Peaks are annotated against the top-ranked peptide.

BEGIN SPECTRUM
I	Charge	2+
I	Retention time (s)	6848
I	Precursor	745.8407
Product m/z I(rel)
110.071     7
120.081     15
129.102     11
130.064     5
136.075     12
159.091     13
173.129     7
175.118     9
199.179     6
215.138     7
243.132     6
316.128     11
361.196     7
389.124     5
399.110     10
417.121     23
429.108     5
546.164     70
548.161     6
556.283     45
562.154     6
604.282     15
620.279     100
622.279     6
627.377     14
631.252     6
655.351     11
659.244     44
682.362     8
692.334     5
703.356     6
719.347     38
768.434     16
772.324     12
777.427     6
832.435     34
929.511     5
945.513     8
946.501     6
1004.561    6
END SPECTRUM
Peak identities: y1 (175.118), y5 (620.279), y6 (719.347), y7 (832.435), y8 (945.513), b3 (417.121), b4 (546.164), b5 (659.244), b6 (772.324), y5-CH4SO (556.283), y6-CH4SO (655.351), y7-CH4SO (768.434), b3-H2O (399.110), a3 (389.124), a5 (631.252), int(EI-CO) (215.138), int(EI) (243.132), int(WE) (316.128), imm(W) (159.091)
Peptide call: C(pyrocam)SWEILVPSM(ox)NR
Estimated confidence: 70%
Runners-up: none found
Neutral mass: 1489.667 Da

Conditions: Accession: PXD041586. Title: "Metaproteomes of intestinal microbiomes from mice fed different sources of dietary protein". Sample conditions: strain: C57BL/6J; material: feces; treatment: 20% casein protein diet. The digestion used trypsin. Recorded with HCD fragmentation (instrument: Q Exactive HF).